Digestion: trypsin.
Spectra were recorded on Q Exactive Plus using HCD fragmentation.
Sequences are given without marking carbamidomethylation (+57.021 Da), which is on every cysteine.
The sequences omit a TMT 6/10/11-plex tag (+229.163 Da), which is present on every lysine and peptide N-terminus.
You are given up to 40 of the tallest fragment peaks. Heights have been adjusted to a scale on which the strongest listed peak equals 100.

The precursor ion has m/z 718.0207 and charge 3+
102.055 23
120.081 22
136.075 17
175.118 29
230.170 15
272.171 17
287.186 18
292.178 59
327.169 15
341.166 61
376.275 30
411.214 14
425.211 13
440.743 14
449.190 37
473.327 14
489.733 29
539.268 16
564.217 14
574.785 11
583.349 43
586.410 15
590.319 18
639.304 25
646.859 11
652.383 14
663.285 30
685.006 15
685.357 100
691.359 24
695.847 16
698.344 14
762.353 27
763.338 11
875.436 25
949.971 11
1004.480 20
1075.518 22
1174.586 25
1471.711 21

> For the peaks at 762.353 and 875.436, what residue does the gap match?
Gap of 113.083 observed, consistent with residue mass 113.084 for leucine or isoleucine (L/I).

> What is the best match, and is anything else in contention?
NRT[Phospho]PAEVAELVVDNCR (almost certain)

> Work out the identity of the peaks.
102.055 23 imm. E
120.081 22 n/a
136.075 17 n/a
175.118 29 y1
230.170 15 whole tag
272.171 17 n/a
287.186 18 n/a
292.178 59 b3-H3PO4++
327.169 15 n/a
341.166 61 b3++
376.275 30 n/a
411.214 14 n/a
425.211 13 b5++
440.743 14 b6-H3PO4++
449.190 37 y3
473.327 14 n/a
489.733 29 b6++
539.268 16 b7++
564.217 14 y4
574.785 11 b8++
583.349 43 b3-H3PO4
586.410 15 n/a
590.319 18 b9-H3PO4++
639.304 25 b9++
646.859 11 b10-H3PO4++
652.383 14 n/a
663.285 30 y5
685.006 15 n/a
685.357 100 precursor-H3PO4+++
691.359 24 n/a
695.847 16 b10++
698.344 14 n/a
762.353 27 y6
763.338 11 n/a
875.436 25 y7
949.971 11 n/a
1004.480 20 y8
1075.518 22 y9
1174.586 25 y10
1471.711 21 y13

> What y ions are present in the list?
y1, y3, y4, y5, y6, y7, y8, y9, y10 and y13.

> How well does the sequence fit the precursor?
m/z (calc) = 718.0188; error = +2.6 ppm.

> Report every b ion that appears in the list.
b3, b5, b6, b7, b8, b9 and b10.